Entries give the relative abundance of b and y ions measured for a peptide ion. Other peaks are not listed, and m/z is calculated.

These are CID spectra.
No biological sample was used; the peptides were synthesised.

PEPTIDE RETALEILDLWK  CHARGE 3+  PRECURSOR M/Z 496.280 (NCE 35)
{147.11, 35} "y1"
{167.10, 1} "y2^2+"
{229.62, 3} "b4^2+"
{281.16, 1} "y4^2+"
{286.15, 137} "b2"
{286.16, 137} "b5^2+"
{333.19, 133} "y2"
{337.70, 212} "y5^2+"
{350.68, 412} "b6^2+"
{387.20, 7} "b3"
{394.24, 662} "y6^2+"
{407.23, 902} "b7^2+"
{446.28, 130} "y3"
{458.24, 552} "b4"
{463.77, 843} "b8^2+"
{515.30, 69} "y8^2+"
{521.28, 112} "b9^2+"
{561.30, 917} "y4"
{571.32, 417} "b5"
{577.82, 202} "b10^2+"
{601.34, 8} "y10^2+"
{665.87, 4} "y11^2+"
{670.86, 395} "b11^2+"
{674.39, 1000} "y5"
{700.36, 921} "b6"
{787.47, 464} "y6"
{813.45, 322} "b7"
{916.51, 130} "y7"
{1029.60, 2} "y8"
{1041.56, 20} "b9"
{1100.64, 1} "y9"
{1154.64, 13} "b10"

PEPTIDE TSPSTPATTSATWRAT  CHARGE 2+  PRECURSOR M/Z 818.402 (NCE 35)
{286.14, 7} "b3"
{347.20, 23} "y3"
{373.17, 7} "b4"
{474.22, 22} "b5"
{497.75, 5} "y9^2+"
{533.27, 31} "y10^2+"
{533.28, 31} "y4"
{571.27, 2} "b6"
{581.80, 8} "y11^2+"
{632.32, 16} "y12^2+"
{634.33, 36} "y5"
{642.31, 9} "b7"
{675.84, 3} "y13^2+"
{705.37, 38} "y6"
{723.35, 27} "b14^2+"
{724.36, 1000} "y14^2+"
{743.36, 19} "b8"
{758.87, 65} "b15^2+"
{767.88, 10} "y15^2+"
{792.40, 38} "y7"
{844.40, 6} "b9"
{893.45, 35} "y8"
{931.44, 4} "b10"
{994.50, 26} "y9"
{1002.47, 13} "b11"
{1065.53, 12} "y10"
{1103.52, 13} "b12"
{1162.59, 359} "y11"
{1263.63, 31} "y12"
{1289.60, 10} "b13"
{1350.66, 7} "y13"
{1445.70, 2} "b14"
{1447.72, 10} "y14"

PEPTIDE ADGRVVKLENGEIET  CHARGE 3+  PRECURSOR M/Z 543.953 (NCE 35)
{187.07, 7} "b2"
{244.09, 5} "b3"
{249.11, 27} "y2"
{250.13, 3} "b5^2+"
{362.19, 11} "y3"
{363.72, 14} "b7^2+"
{400.19, 7} "b4"
{420.26, 30} "b8^2+"
{484.78, 133} "b9^2+"
{491.23, 14} "y4"
{499.26, 67} "b5"
{516.76, 34} "y9^2+"
{541.80, 4} "b10^2+"
{548.26, 2} "y5"
{570.31, 17} "b11^2+"
{598.33, 125} "b6"
{615.83, 8} "y11^2+"
{634.83, 143} "b12^2+"
{662.30, 11} "y6"
{691.38, 365} "b13^2+"
{722.39, 14} "y13^2+"
{726.43, 41} "b7"
{755.90, 1000} "b14^2+"
{791.34, 1} "y7"
{839.51, 18} "b8"
{904.43, 3} "y8"
{968.55, 19} "b9"
{1082.60, 3} "b10"
{1139.62, 1} "b11"
{1268.66, 1} "b12"

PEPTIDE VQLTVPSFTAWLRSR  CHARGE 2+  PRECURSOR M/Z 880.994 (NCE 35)
{262.15, 19} "y2"
{341.22, 37} "b3"
{418.25, 18} "y3"
{442.27, 50} "b4"
{445.25, 7} "y7^2+"
{518.79, 29} "y8^2+"
{531.34, 14} "y4"
{541.33, 37} "b5"
{562.30, 16} "y9^2+"
{610.83, 394} "y10^2+"
{638.39, 7} "b6"
{660.36, 119} "y11^2+"
{710.89, 58} "y12^2+"
{717.42, 72} "y5"
{725.42, 11} "b7"
{750.42, 67} "b13^2+"
{767.43, 246} "y13^2+"
{788.45, 79} "y6"
{831.46, 108} "y14^2+"
{872.49, 1000} "b8"
{889.50, 19} "y7"
{973.54, 6} "b9"
{1036.57, 36} "y8"
{1044.57, 14} "b10"
{1123.60, 28} "y9"
{1220.65, 538} "y10"
{1230.65, 8} "b11"
{1319.72, 45} "y11"
{1343.74, 5} "b12"
{1420.77, 40} "y12"
{1499.84, 44} "b13"
{1533.85, 16} "y13"
{1586.87, 74} "b14"
{1661.91, 1} "y14"

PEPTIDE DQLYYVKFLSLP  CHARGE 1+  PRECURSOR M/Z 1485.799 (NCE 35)
{520.24, 17} "b4"
{683.30, 20} "b5"
{704.43, 25} "y6"
{782.37, 128} "b6"
{910.47, 7} "b7"
{1057.54, 44} "b8"
{1170.62, 90} "b9"
{1257.65, 41} "b10"
{1370.74, 1000} "b11"
{1370.77, 1000} "y11"

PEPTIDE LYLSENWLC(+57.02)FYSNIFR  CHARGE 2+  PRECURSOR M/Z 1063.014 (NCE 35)
{322.19, 68} "y2"
{390.24, 17} "b3"
{435.27, 109} "y3"
{477.27, 32} "b4"
{549.31, 267} "y4"
{606.31, 56} "b5"
{610.30, 72} "y9^2+"
{636.35, 463} "y5"
{703.34, 66} "y10^2+"
{720.36, 103} "b6"
{760.36, 88} "y11^2+"
{799.41, 663} "y6"
{824.88, 93} "y12^2+"
{868.40, 296} "y13^2+"
{906.44, 356} "b7"
{924.94, 208} "y14^2+"
{946.48, 357} "y7"
{1006.47, 715} "y15^2+"
{1019.52, 384} "b8"
{1106.51, 1000} "y8"
{1179.55, 168} "b9"
{1219.59, 556} "y9"
{1326.62, 269} "b10"
{1405.67, 214} "y10"
{1489.68, 103} "b11"
{1519.72, 123} "y11"
{1576.71, 110} "b12"
{1648.76, 108} "y12"
{1690.76, 32} "b13"
{1735.79, 79} "y13"
{1803.84, 139} "b14"
{1950.91, 75} "b15"

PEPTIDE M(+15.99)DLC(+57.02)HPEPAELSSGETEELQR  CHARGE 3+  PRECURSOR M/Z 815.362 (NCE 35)
{303.18, 158} "y2"
{337.13, 10} "b5^2+"
{376.15, 61} "b3"
{388.20, 11} "y6^2+"
{416.26, 344} "y3"
{450.17, 25} "b7^2+"
{481.23, 69} "y8^2+"
{498.70, 55} "b8^2+"
{524.75, 171} "y9^2+"
{534.22, 91} "b9^2+"
{536.18, 52} "b4"
{545.30, 465} "y4"
{568.26, 145} "y10^2+"
{598.74, 243} "b10^2+"
{655.28, 1000} "b11^2+"
{673.24, 168} "b5"
{674.35, 447} "y5"
{698.80, 906} "b12^2+"
{742.31, 363} "b13^2+"
{770.82, 433} "b14^2+"
{775.39, 982} "y6"
{835.35, 407} "b15^2+"
{885.87, 509} "b16^2+"
{886.42, 509} "y16^2+"
{899.34, 278} "b7"
{904.44, 403} "y7"
{950.39, 435} "b17^2+"
{961.46, 901} "y8"
{996.39, 87} "b8"
{1034.97, 110} "y18^2+"
{1048.49, 599} "y9"
{1067.43, 203} "b9"
{1071.45, 596} "b19^2+"
{1091.51, 83} "y19^2+"
{1135.48, 979} "b20^2+"
{1135.52, 979} "y10"
{1149.02, 14} "y20^2+"
{1196.47, 259} "b10"
{1248.61, 53} "y11"
{1309.56, 224} "b11"
{1377.65, 24} "y12"
{1483.62, 28} "b13"
{1540.64, 5} "b14"

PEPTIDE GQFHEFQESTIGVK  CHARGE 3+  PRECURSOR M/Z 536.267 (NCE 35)
{186.09, 142} "b2"
{246.18, 94} "y2"
{259.17, 43} "y5^2+"
{300.13, 46} "b5^2+"
{303.20, 204} "y3"
{333.16, 35} "b3"
{367.21, 60} "y7^2+"
{373.67, 227} "b6^2+"
{416.29, 249} "y4"
{437.70, 513} "b7^2+"
{470.21, 207} "b4"
{502.22, 797} "b8^2+"
{504.77, 386} "y9^2+"
{517.33, 670} "y5"
{545.73, 116} "b9^2+"
{569.29, 84} "y10^2+"
{596.26, 97} "b10^2+"
{599.26, 80} "b5"
{604.37, 781} "y6"
{637.82, 187} "y11^2+"
{652.80, 61} "b11^2+"
{711.36, 1000} "y12^2+"
{730.84, 255} "b13^2+"
{733.41, 890} "y7"
{746.33, 302} "b6"
{775.39, 51} "y13^2+"
{861.47, 457} "y8"
{874.38, 682} "b7"
{1003.43, 15} "b8"
{1137.58, 13} "y10"